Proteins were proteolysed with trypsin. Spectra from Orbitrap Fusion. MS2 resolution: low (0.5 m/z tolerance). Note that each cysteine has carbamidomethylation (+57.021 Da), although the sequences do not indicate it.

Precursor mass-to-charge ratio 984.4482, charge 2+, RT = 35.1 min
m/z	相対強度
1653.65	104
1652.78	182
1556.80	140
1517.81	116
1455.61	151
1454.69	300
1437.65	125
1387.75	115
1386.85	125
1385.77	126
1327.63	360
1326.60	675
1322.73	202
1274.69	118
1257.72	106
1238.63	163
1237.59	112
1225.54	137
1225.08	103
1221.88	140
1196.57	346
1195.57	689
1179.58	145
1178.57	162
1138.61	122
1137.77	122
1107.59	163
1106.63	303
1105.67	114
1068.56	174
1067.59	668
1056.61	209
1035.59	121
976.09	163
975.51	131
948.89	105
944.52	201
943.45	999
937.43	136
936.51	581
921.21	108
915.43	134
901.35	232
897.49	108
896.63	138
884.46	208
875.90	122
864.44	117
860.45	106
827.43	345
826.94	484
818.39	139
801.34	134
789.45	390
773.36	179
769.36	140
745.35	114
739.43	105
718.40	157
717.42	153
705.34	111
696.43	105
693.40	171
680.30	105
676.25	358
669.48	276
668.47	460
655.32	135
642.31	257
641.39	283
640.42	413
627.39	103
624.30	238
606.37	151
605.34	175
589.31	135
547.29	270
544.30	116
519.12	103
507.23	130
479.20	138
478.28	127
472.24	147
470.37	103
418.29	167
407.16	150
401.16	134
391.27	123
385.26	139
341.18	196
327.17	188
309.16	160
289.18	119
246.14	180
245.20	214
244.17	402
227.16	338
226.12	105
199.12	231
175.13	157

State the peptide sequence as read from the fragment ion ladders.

Converting the precursor at m/z 984.4482 (2+) to neutral mass gives 1966.882 Da.

The y-ion series, read from the C-terminus, with a start of 19.018 (water plus a proton):
y1 175.13: +156.11 = R
y2 289.18: +114.05 = N
y3 418.29: +129.11 = E
y4 547.29: +129.00 = E
y5 676.25: +128.96 = E
y6 789.45: +113.20 = L/I
y7 936.51: +147.06 = F
y8 1067.59: +131.08 = M
y9 1195.57: +127.98 = K/Q
y10 1326.60: +131.03 = M
y11 1454.69: +128.09 = K/Q
y13 1652.78: +198.09 = a gap consistent with P + T, or V + V
From the end of the y ladder to the whole peptide (MH+): 315.11 = a gap consistent with E + W

b ions in order from the N-terminus, measured from a proton (1.007):
b 642.31: +641.30 = unidentified residues
b 773.36: +131.05 = M
b 901.35: +127.99 = K/Q

Putting the steps together: [315.11][198.09](K/Q)M(K/Q)MFLEEENR. This is not a full sequence. L is written for L/I.

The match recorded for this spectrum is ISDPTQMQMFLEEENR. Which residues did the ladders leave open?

ISD weighs 315.143, for the gap of 315.11.
PT weighs 198.100, for the gap of 198.09.
The whole peptide comes to 1966.876 Da, against 1966.882 measured.

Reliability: 99%
Fragment ions: 175.13 -> y1, 289.18 -> y2, 385.26 -> a4, 401.16 -> y3-NH3, 418.29 -> y3, 547.29 -> y4, 624.30 -> b6-H2O, 642.31 -> b6, 676.25 -> y5, 745.35 -> a7, 773.36 -> b7, 789.45 -> y6, 826.94 -> y13²⁺, 884.46 -> b8-NH3 or y14²⁺, 901.35 -> b8, 936.51 -> y7, 937.43 -> y7 13C, 975.51 -> precursor-H2O²⁺, 1067.59 -> y8, 1068.56 -> y8 13C, 1178.57 -> y9-NH3, 1195.57 -> y9, 1196.57 -> y9 13C, 1274.69 -> b11-H2O, 1326.60 -> y10, 1327.63 -> y10 13C, 1437.65 -> y11-NH3, 1454.69 -> y11, 1455.61 -> y11 13C, 1652.78 -> y13, 1653.65 -> y13 13C